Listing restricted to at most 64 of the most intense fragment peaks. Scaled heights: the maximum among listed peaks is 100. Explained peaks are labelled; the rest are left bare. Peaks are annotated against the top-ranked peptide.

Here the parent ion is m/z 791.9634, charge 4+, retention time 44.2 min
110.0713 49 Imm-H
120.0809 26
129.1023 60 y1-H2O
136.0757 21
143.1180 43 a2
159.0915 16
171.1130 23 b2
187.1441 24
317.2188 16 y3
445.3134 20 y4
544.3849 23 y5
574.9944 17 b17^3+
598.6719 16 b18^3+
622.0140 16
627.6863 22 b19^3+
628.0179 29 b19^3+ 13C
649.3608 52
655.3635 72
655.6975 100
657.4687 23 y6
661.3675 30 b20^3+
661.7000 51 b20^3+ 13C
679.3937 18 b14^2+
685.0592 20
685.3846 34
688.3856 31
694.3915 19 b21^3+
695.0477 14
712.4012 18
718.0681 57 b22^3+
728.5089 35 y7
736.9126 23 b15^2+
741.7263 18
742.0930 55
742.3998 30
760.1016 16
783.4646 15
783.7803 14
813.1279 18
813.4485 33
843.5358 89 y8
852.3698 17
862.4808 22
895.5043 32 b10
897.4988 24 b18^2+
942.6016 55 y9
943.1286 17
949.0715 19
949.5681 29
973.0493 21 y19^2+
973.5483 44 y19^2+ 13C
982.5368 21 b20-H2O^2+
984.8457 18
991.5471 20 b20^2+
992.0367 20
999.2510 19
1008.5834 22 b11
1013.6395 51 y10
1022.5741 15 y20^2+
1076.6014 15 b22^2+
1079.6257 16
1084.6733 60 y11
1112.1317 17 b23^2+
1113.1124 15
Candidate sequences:
- AVNGAKPGSIILVHDIHASTVAAVDAIVKGLK, 0.99
Calculated mass: 3163.8081 Da
Bond coverage: 20 of 31
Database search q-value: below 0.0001
Protein match: Polysaccharide deacetylase (Amuc_1500, B2UL49)
Location: 229-260
Protein's organism: Akkermansia muciniphila
Residues whose order the peaks leave open: A1-V2, N3-I10, I16-H17, G30-K32

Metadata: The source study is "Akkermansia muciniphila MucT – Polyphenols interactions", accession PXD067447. Species sampled: Akkermansia muciniphila ATCC BAA-835. Cleaved with trypsin. MS2 spectra: HCD, acquired on Orbitrap Exploris 480.